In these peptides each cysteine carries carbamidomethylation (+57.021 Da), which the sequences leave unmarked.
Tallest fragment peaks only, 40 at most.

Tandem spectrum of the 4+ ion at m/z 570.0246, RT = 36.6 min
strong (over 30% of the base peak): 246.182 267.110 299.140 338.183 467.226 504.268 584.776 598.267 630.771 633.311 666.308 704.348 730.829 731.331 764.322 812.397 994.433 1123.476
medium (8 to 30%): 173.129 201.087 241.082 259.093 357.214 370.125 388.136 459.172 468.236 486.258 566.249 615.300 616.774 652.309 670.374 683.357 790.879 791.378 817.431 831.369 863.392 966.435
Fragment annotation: {"246.182": "y2 +VK", "504.268": "y4 +EE", "633.311": "y5 +E", "704.348": "y6 +A", "817.431": "y7 +L", "790.879": "y13++", "338.183": "b3 +TVH", "467.226": "b4 +E", "598.267": "b5 +M", "584.776": "b10++", "666.308": "b11++ +Y", "730.829": "b12++ +E", "357.214": "y3-H2O", "486.258": "y4-H2O", "615.300": "y5-H2O", "173.129": "a2", "201.087": "int AE", "241.082": "int EE-H2O", "259.093": "int EE", "267.110": "int HE", "370.125": "int EEE-H2O", "388.136": "int EEE", "459.172": "int AEEE", "731.331": "b12++ 13C", "791.378": "y13++ 13C"}
Plausible peptides:
1. TVHEMVADREYELAEEEVK: 0.99
Monoisotopic mass: 2276.0631 Da | Precursor mass error: +2.7 ppm | Explained intensity: 69% | Backbone bonds with an ion: 11 of 18 | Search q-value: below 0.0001 | Source protein: DNA-directed RNA polymerases I, II, and III subunit RPABC1 (FUG_LOCUS462798, A0A2H3G3N8) | Location: 24-42 | Species: Gibberella zeae | Residues the ladder does not order: T1-H3, A7-E10, V18-K19

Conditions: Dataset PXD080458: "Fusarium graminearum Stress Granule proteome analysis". The biological source of the sample is Fusarium graminearum. The study characterises heat shock-induced stress granule-like structures in the wheat pathogen Fusarium graminearum, using purification followed by RNA-seq and proteomics. Proteins in the stress granule-enriched fraction were compared with whole-cell lysate under heat shock to find putative stress granule components, such as the mRNA export factor FgYra1. Conditions of this sample: extract: stress granule-enriched fraction. The protease used was trypsin. Spectrometer: Q Exactive.